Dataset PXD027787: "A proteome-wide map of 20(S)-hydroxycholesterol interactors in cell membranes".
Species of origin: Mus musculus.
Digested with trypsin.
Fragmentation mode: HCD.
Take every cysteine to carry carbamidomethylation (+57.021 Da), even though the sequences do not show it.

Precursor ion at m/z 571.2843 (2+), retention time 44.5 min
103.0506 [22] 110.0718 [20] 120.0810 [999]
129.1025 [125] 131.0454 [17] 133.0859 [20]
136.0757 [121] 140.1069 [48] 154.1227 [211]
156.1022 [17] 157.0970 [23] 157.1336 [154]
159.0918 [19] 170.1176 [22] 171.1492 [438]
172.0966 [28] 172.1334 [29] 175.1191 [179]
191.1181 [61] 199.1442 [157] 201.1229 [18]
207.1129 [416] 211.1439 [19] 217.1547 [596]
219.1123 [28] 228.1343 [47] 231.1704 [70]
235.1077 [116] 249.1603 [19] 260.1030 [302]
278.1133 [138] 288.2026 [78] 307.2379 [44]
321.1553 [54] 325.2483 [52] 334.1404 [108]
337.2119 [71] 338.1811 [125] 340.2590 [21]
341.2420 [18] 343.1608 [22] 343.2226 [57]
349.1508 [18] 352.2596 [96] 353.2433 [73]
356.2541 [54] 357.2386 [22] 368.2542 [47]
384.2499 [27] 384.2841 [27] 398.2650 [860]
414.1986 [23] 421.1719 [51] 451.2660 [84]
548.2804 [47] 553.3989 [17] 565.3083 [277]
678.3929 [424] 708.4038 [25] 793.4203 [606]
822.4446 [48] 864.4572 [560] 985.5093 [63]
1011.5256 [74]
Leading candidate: [Carbamyl]-SFADINLYR
Probability: 90%
Not ruled out: none found
Modifications: carbamylation on the N-terminus | Calculated monoisotopic mass: 1140.5564 Da | Cleavages seen: 8 of 8 | Measured neutral mass: 1140.554 Da | Order not shown by the fragments: none
Identified fragments: 175.1191 is y1 +R | 338.1811 is y2 +Y | 451.2660 is y3 +L | 565.3083 is y4 +N | 678.3929 is y5 +I | 793.4203 is y6 +D | 864.4572 is y7 +A | 1011.5256 is y8 +F | 131.0454 is b1 +[Carbamyl]-S | 278.1133 is b2 +F | 349.1508 is b3 +A | 548.2804 is y4-NH3 | 260.1030 is b2-H2O | 103.0506 is a1 | 321.1553 is a3 | 191.1181 is FA-CO internal | 219.1123 is FA internal | 228.1343 is IN internal | 334.1404 is FAD internal | 343.1608 is DIN internal | 414.1986 is ADIN internal | 120.0810 is Imm-F | 136.0757 is Imm-Y